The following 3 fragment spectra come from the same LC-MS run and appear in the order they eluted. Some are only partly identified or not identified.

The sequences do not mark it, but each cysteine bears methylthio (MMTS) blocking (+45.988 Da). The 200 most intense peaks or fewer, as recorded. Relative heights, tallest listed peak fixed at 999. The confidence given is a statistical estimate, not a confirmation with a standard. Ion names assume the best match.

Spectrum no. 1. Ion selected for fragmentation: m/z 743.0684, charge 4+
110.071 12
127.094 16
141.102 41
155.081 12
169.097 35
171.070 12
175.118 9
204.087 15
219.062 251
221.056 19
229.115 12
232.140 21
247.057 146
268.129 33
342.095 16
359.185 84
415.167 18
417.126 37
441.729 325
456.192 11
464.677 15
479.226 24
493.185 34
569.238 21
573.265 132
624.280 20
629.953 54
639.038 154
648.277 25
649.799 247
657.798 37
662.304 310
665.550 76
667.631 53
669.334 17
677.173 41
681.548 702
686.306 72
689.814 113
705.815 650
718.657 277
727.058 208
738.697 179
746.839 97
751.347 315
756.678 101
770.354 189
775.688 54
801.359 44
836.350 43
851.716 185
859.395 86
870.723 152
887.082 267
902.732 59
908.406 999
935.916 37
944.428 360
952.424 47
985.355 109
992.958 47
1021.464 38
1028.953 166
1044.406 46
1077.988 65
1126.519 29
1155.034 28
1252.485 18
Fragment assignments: 175.118 y1 | 669.334 y7 | 441.729 y9^2 | 649.799 y13^2 | 479.226 y14^3 | 746.839 y15^2 | 859.395 y17^2 | 573.265 y17^3 | 944.428 y19^2 | 629.953 y19^3 | 992.958 y20^2 | 662.304 y20^3 | 1021.464 y21^2 | 1077.988 y22^2 | 1126.519 y23^2 | 751.347 y23^3 | 1155.034 y24^2 | 770.354 y24^3 | 851.716 y26^3 | 870.723 y27^3 | 908.406 y28^3 | 705.815 y29^4 | 247.057 b2 | 417.126 b4 | 985.355 b10 | 1252.485 b13 | 1044.406 b21^2 | 935.916 y19-17^2 | 342.095 b3-18 | 219.062 a2 | 155.081 internal GP | 268.129 internal PP(ox)G | 415.167 internal P(ox)GPM(ox) | 569.238 internal PP(ox)GPM(ox)G | 110.071 imm. H
Suggested sequence: CPP(ox)GPM(ox)GPP(ox)GPP(ox)GPQGHP(ox)GMDGRP(ox)GGP(ox)GPR - 45% / CPP(ox)GP(ox)MGPP(ox)GPP(ox)GPQGHP(ox)GMDGRP(ox)GGP(ox)GPR - 15% / CPP(ox)GPM(ox)GPP(ox)GPP(ox)GPQGHPGM(ox)DGRP(ox)GGP(ox)GPR - 5%

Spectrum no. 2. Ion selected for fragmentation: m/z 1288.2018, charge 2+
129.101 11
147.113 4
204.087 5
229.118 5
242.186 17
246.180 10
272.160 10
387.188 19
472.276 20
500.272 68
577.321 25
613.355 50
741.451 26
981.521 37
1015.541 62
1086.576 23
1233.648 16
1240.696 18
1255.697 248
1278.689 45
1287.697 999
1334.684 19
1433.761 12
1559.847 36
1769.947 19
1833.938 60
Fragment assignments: 147.113 y1 | 246.180 y2 | 577.321 y5 | 1015.541 y9 | 1086.576 y10 | 1233.648 y11 | 1334.684 y12 | 1433.761 y13 | 1833.938 y17 | 981.521 y18^2 | 229.118 b2 | 387.188 b4 | 500.272 b5 | 613.355 b6 | 741.451 b7 | 1240.696 b12 | 1559.847 b15 | 129.101 y1-18 | 472.276 a5 | 1278.689 parent-18^2 | 1287.697 parent^2 | 242.186 internal IK | 272.160 internal TGI
Suggested sequence: VETGIIKP(ox)GMVVTFAPQNVTTEVK as its M+1 isotope - 85% / VETGIIKPGM(ox)VVTFAPQNVTTEVK as its M+1 isotope - 15%
Formula: C115H192N28O36S
Intensity explained: 85%

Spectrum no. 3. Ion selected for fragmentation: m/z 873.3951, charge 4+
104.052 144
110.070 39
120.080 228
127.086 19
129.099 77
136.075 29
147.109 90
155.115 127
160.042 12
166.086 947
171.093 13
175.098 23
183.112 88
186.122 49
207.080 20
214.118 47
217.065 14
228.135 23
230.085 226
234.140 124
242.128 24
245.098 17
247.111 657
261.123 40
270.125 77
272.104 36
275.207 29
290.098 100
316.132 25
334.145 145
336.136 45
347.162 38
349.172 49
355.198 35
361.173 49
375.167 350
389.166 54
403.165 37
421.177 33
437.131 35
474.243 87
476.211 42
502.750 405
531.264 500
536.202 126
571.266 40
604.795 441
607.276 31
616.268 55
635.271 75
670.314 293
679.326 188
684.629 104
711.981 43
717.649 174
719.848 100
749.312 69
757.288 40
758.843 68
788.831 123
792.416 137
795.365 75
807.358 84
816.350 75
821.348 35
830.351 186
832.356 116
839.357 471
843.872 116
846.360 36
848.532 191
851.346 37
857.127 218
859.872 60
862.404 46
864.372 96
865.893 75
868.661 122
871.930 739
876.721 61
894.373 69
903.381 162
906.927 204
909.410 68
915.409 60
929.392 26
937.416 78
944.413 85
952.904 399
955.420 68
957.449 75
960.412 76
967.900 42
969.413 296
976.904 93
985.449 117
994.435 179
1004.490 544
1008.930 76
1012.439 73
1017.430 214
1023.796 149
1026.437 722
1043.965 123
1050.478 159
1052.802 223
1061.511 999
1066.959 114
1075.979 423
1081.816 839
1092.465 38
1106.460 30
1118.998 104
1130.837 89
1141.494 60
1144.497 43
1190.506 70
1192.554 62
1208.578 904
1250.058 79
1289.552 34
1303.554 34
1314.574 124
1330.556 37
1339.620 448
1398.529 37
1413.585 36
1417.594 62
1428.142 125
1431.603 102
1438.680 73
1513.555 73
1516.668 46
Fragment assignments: 275.207 y2 | 679.326 y6 | 792.416 y7 | 1004.490 y9 | 502.750 y9^2 | 1061.511 y10 | 531.264 y10^2 | 1208.578 y11 | 604.795 y11^2 | 1339.620 y12 | 670.314 y12^2 | 1438.680 y13 | 719.848 y13^2 | 906.927 y16^2 | 957.449 y17^2 | 1050.478 y19^2 | 1118.998 y20^2 | 1192.554 y21^2 | 795.365 y21^3 | 1250.058 y22^2 | 1314.574 y23^2 | 876.721 y23^3 | 1428.142 y25^2 | 985.449 y26^3 | 1023.796 y27^3 | 1052.802 y28^3 | 1081.816 y29^3 | 1130.837 y30^3 | 247.111 b2 | 334.145 b3 | 421.177 b4 | 536.202 b5 | 635.271 b6 | 749.312 b7 | 862.404 b8 | 1106.460 b10 | 788.831 b14^2 | 839.357 b15^2 | 969.413 b17^2 | 1026.437 b18^2 | 1075.979 b19^2 | 1141.494 b20^2 | 183.112 b2-64 | 316.132 b3-18 | 403.165 b4-18 | 830.351 b15-18^2 | 960.412 b17-18^2 | 1017.430 b18-18^2 | 1066.959 b19-18^2 | 607.276 a6 | 186.122 internal VN-28 | 214.118 internal VN | 228.135 internal NL | 261.123 internal PY | 290.098 internal SSD | 336.136 internal MFG | 375.167 internal PYN | 389.166 internal SSDV | 437.131 internal M(ox)SSD | 476.211 internal TPYN | 104.052 imm. M | 110.070 imm. H | 120.080 imm. F | 136.075 imm. Y
Suggested sequence: VM(ox)SSDVNLEDFHGETPYNVMFGPDICGPTKK as its M+1 isotope - 99%
Formula: C151H229N37O50S4
Intensity explained: 65%
Organism: Heligmosomoides polygyrus

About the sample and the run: Organism(s): Heligmosomoides polygyrus bakeri. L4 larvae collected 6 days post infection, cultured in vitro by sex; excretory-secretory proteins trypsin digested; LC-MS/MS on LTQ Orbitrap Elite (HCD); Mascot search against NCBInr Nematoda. Conditions of this sample: material: excretory-secretory products; time: L4 stage (6 days post infection). The proteins had been digested by trypsin. The spectra were recorded on LTQ Orbitrap Elite.